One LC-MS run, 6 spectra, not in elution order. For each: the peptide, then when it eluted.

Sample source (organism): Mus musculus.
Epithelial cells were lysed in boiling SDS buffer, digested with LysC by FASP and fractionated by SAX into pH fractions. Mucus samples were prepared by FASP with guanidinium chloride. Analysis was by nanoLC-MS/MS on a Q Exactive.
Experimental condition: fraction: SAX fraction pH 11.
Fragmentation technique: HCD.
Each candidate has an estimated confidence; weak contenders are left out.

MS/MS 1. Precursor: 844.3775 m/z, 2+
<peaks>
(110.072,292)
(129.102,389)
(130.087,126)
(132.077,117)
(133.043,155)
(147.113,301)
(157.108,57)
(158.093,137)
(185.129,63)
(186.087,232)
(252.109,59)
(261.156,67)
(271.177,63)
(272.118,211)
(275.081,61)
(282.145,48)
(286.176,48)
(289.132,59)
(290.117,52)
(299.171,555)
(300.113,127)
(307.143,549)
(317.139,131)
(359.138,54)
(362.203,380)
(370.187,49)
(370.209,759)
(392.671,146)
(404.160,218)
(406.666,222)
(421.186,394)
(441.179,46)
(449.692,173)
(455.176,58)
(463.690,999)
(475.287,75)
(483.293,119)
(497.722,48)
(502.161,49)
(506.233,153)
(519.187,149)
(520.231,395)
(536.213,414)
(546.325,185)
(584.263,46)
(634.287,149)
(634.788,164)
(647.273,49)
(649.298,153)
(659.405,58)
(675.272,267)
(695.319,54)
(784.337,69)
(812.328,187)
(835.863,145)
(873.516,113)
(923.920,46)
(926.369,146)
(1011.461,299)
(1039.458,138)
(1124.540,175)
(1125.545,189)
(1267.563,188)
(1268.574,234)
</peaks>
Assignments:
147.113 → y1+ +K
307.143 → y2+ +C[Carbamidomethyl]
421.186 → y3+ +N
536.213 → y4+ +D
649.298 → y5+ +I
317.139 → b2+ +RC[Carbamidomethyl]
675.272 → b5+ +PTC[Carbamidomethyl]
812.328 → b6+ +H
406.666 → b6++
926.369 → b7+ +N
463.690 → b7++
1039.458 → b8+ +I
520.231 → b8++
1267.563 → b10+ +ID
634.287 → b10++
129.102 → y1-H2O+
130.087 → y1-NH3+
289.132 → y2-H2O+
290.117 → y2-NH3+
404.160 → y3-NH3+
519.187 → y4-NH3+
300.113 → b2-NH3+
455.176 → b7-NH3++
647.273 → a5+
784.337 → a6+
1011.461 → a8+
835.863 → precursor-NH3++
252.109 → internal HN
275.081 → internal NC[Carbamidomethyl]
359.138 → internal C[Carbamidomethyl]PT
110.072 → immonium H
133.043 → immonium C(cam)
634.788 → b10++ isotope
1268.574 → b10+ isotope
Candidate peptides:
- RC[Carbamidomethyl]PTC[Carbamidomethyl]HNIIDNC[Carbamidomethyl]K (almost certain, 99%)
RT (min): 20.0

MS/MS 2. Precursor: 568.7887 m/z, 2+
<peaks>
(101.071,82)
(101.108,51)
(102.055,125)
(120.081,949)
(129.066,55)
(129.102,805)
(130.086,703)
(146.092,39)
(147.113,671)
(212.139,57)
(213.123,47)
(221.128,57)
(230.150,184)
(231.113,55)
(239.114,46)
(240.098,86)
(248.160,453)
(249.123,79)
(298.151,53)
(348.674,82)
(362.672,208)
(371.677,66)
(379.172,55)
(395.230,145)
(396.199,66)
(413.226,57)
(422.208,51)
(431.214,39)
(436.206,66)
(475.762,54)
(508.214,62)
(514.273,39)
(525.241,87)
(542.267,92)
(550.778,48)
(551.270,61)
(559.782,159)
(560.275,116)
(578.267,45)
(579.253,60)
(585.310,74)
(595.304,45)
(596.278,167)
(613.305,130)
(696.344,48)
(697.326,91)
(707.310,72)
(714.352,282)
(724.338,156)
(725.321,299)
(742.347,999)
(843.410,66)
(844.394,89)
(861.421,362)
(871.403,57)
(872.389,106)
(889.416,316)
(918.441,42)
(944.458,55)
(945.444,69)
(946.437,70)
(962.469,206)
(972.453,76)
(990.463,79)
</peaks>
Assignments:
147.113 → y1+ +K
248.160 → y2+ +T
395.230 → y3+ +F
595.304 → y5+ +AE
413.226 → b3+ +QQR
542.267 → b4+ +E
613.305 → b5+ +A
742.347 → b6+ +E
371.677 → b6++
889.416 → b7+ +F
990.463 → b8+ +T
129.102 → y1-H2O+
130.086 → y1-NH3+
230.150 → y2-H2O+
239.114 → b2-H2O+
240.098 → b2-NH3+
396.199 → b3-NH3+
525.241 → b4-NH3+
596.278 → b5-NH3+
298.151 → b5-H2O++
725.321 → b6-NH3+
362.672 → b6-H2O++
871.403 → b7-H2O+
872.389 → b7-NH3+
436.206 → b7-H2O++
972.453 → b8-H2O+
101.071 → a1+
514.273 → a4+
585.310 → a5+
714.352 → a6+
861.421 → a7+
962.469 → a8+
559.782 → precursor-H2O++
560.275 → precursor-NH3++
221.128 → internal FT-CO
231.113 → internal FT-H2O
249.123 → internal FT
101.108 → immonium K
102.055 → immonium E
120.081 → immonium F
Candidate peptides:
- QQREAEFTK (almost certain, 99%)
RT (min): 10.6

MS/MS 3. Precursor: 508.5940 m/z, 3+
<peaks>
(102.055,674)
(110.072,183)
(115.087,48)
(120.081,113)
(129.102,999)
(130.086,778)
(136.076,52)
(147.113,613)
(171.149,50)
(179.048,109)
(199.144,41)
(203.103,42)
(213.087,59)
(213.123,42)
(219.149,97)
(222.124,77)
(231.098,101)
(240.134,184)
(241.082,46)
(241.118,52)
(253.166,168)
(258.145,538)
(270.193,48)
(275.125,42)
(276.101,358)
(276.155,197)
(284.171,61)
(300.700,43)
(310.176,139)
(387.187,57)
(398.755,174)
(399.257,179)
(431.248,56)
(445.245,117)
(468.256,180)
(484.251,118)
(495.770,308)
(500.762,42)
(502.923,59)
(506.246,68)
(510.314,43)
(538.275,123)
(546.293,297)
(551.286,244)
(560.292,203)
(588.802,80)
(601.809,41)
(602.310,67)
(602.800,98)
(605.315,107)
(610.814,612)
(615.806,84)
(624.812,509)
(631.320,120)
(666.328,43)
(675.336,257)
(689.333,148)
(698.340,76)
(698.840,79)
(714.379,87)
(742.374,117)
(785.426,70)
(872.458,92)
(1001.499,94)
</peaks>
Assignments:
147.113 → y1+ +K
276.155 → y2+ +E
203.103 → y3++ +E
506.246 → y4+ +T
270.193 → b2+ +LR
445.245 → b8++
560.292 → b10++ +ET
624.812 → b11++ +E
689.333 → b12++ +E
129.102 → y1-H2O+
130.086 → y1-NH3+
258.145 → y2-H2O+
387.187 → y3-H2O+
253.166 → b2-NH3+
510.314 → b4-NH3+
785.426 → b7-NH3+
872.458 → b8-NH3+
1001.499 → b9-NH3+
500.762 → b9-H2O++
551.286 → b10-H2O++
615.806 → b11-H2O++
502.923 → precursor-NH3+++
102.055 → immonium E
Candidate peptides:
- LRTRTSSSETEEK (almost certain, 99%)
RT (min): 6.0

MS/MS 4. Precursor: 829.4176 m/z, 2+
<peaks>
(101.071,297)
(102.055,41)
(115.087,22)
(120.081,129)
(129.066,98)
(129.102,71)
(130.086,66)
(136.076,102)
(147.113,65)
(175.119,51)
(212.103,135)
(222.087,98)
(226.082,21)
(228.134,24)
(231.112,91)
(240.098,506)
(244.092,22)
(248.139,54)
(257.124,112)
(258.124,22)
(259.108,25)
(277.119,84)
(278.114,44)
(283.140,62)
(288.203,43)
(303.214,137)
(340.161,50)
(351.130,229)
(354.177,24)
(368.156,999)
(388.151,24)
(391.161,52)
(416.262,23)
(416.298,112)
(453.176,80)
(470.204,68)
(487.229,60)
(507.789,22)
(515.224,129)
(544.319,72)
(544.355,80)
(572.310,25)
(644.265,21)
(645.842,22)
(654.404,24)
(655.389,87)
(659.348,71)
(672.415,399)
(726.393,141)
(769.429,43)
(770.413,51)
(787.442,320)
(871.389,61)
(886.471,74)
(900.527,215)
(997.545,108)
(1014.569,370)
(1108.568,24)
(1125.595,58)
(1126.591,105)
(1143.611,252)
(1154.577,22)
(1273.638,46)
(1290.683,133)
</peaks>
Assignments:
147.113 → y1+ +K
303.214 → y2+ +R
416.298 → y3+ +L
544.355 → y4+ +Q
672.415 → y5+ +Q
787.442 → y6+ +D
900.527 → y7+ +L
1014.569 → y8+ +N
507.789 → y8++
1143.611 → y9+ +E
572.310 → y9++
1290.683 → y10+ +F
645.842 → y10++
240.098 → b2+ +[Gln->pyro-Glu]-QQ
368.156 → b3+ +Q
515.224 → b4+ +F
644.265 → b5+ +E
871.389 → b7+ +NL
129.102 → y1-H2O+
130.086 → y1-NH3+
655.389 → y5-NH3+
769.429 → y6-H2O+
770.413 → y6-NH3+
997.545 → y8-NH3+
1125.595 → y9-H2O+
1126.591 → y9-NH3+
222.087 → b2-H2O+
351.130 → b3-NH3+
212.103 → a2+
340.161 → a3+
487.229 → a4+
226.082 → internal EN-H2O
228.134 → internal NL
244.092 → internal EN
257.124 → internal QQ
259.108 → internal FE-H2O
277.119 → internal FE
391.161 → internal FEN
101.071 → immonium Q
102.055 → immonium E
120.081 → immonium F
Candidate peptides:
- [Gln->pyro-Glu]-QQQFENLDQQLRK (almost certain, 99%)
RT (min): 88.9

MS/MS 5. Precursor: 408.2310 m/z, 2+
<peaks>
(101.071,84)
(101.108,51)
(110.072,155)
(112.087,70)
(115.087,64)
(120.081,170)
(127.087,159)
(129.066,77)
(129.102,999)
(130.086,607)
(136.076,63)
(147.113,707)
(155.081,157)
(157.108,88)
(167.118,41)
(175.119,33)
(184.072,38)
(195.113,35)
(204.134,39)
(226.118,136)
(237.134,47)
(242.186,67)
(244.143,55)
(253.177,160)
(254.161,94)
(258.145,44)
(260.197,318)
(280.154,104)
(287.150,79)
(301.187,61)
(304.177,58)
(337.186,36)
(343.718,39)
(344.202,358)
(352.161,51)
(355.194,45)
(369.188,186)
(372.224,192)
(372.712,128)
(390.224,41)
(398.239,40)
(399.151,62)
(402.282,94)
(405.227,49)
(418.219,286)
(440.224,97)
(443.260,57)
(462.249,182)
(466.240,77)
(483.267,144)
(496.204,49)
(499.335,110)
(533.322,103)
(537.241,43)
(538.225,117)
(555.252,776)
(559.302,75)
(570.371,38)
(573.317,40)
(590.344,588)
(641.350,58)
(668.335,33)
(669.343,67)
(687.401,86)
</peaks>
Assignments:
147.113 → y1+ +K
402.282 → y3+ +VR
533.322 → y4+ +M
590.344 → y5+ +G
687.401 → y6+ +P
344.202 → y6++
372.712 → y7++ +G
129.066 → b2+ +AG
226.118 → b3+ +P
669.343 → b7+
129.102 → y1-H2O+
130.086 → y1-NH3+
573.317 → y5-NH3+
101.071 → a2+
101.108 → immonium K
112.087 → immonium R-NH3
Candidate peptides:
- AGPGMVRK (almost certain, 99%)
RT (min): 8.2

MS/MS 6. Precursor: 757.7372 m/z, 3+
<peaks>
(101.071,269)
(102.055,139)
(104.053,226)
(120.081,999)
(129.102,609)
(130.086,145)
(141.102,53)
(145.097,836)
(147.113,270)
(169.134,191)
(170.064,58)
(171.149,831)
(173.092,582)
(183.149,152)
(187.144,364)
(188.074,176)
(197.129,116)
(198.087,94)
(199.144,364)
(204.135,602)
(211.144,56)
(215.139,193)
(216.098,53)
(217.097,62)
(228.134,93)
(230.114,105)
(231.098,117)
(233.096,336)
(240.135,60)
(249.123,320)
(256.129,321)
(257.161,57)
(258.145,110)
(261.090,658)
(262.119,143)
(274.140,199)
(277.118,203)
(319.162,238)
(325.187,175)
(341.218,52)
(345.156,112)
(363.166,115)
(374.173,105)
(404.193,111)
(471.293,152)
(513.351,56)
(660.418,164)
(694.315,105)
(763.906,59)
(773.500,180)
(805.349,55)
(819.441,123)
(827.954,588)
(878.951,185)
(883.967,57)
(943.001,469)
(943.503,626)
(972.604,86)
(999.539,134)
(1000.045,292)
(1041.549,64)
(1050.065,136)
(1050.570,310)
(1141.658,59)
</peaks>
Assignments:
147.113 → y1+ +K
513.351 → y4+ +RPL
660.418 → y5+ +F
773.500 → y6+ +I
972.604 → y8+ +AQ
827.954 → y14++
943.001 → y16++ +TE
999.539 → y17++ +I
1050.065 → y18++ +T
173.092 → b2+ +TA
274.140 → b3+ +T
129.102 → y1-H2O+
130.086 → y1-NH3+
819.441 → y14-NH3++
883.967 → y15-NH3++
256.129 → b3-H2O+
145.097 → a2+
101.071 → immonium Q
102.055 → immonium E
120.081 → immonium F
943.503 → y16++ isotope
1000.045 → y17++ isotope
1050.570 → y18++ isotope
Candidate peptides:
- TATITEPRGNEEAQIFRPLK (highly likely, 90%)
RT (min): 82.6